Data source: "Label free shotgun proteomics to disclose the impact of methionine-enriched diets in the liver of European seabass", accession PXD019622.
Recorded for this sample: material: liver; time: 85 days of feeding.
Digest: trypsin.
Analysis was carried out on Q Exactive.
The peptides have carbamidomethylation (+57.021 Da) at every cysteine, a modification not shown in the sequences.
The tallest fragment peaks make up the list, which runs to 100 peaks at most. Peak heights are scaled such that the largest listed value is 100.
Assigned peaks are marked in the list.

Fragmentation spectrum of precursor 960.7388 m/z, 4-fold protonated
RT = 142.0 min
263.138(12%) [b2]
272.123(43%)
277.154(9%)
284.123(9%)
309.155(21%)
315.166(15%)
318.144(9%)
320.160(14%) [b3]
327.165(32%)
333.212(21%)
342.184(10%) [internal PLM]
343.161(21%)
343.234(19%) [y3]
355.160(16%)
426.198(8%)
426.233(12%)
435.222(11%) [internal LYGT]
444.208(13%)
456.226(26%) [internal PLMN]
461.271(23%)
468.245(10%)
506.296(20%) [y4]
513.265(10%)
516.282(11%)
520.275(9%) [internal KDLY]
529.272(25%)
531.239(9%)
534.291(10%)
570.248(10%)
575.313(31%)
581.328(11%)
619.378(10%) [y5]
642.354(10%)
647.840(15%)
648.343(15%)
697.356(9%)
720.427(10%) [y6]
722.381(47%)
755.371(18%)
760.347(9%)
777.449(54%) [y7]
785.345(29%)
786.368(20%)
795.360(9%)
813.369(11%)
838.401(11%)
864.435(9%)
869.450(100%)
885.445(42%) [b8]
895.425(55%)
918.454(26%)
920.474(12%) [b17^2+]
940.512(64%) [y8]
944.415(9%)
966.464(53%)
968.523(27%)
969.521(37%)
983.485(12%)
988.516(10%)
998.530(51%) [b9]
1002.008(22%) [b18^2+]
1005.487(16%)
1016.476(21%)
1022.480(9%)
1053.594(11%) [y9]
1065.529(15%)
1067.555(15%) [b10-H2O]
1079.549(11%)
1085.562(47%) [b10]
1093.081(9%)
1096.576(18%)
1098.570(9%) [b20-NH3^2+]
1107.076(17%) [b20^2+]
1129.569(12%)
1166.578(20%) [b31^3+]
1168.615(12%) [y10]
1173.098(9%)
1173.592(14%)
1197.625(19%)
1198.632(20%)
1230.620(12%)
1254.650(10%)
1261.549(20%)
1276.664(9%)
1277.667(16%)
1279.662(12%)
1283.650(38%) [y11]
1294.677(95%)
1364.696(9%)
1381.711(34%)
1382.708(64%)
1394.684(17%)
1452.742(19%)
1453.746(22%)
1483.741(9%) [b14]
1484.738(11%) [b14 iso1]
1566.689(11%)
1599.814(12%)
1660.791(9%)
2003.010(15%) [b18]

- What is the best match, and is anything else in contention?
  VYGIESHVLSPAETKDLYPLMNVDDLYGTLYVPK [high]